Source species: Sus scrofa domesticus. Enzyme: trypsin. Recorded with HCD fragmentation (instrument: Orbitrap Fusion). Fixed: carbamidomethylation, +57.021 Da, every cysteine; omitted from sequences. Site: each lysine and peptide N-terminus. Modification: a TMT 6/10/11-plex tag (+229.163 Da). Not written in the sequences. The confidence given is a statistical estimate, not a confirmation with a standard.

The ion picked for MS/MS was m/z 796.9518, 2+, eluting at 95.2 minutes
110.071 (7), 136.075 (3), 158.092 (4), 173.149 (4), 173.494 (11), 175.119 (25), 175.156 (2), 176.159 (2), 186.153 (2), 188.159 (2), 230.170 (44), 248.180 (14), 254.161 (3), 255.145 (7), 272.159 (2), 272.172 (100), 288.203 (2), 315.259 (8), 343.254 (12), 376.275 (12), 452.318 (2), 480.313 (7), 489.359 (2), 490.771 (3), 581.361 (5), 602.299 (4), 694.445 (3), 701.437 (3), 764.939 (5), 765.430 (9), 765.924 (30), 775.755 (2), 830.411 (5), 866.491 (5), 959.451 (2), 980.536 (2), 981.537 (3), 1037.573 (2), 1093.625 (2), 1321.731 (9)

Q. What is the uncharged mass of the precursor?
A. 1591.889 Da, found by subtracting 1.00728 from the m/z and multiplying the difference by 2.

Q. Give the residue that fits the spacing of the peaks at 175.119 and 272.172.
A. A difference of 97.053 is observed; it matches proline (P), residue mass 97.053.

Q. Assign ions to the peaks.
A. imm(H) (110.071), y(1)-NH3 (158.092), y(1) (175.119), intact tag (230.170), y(2)-H2O (254.161), y(2)-NH3 (255.145), int(TLG) (272.159), y(2) (272.172), a(1) (315.259), b(1) (343.254), a(2) (452.318), b(2) (480.313), b(7)++ (490.771), b(3) (581.361), b(4) (694.445), b(6) (866.491), b(7) (980.536), b(7) isotope (981.537), b(8) (1093.625), b(10) (1321.731)

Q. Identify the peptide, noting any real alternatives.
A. LHTLGDNLLDPR (confidence 0.99)

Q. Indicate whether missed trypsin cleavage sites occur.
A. Count: 0.

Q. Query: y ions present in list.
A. y1 and y2.

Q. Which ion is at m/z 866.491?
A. That's b(6) at m/z 866.491, in other words the first 6 residues (LHTLGD), charge 1+.

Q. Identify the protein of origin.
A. Laminin subunit beta-2 (LAMB2, A0A8D0Q8X1), residues 335 to 346; the same sequence is also encoded elsewhere (other genes: 19).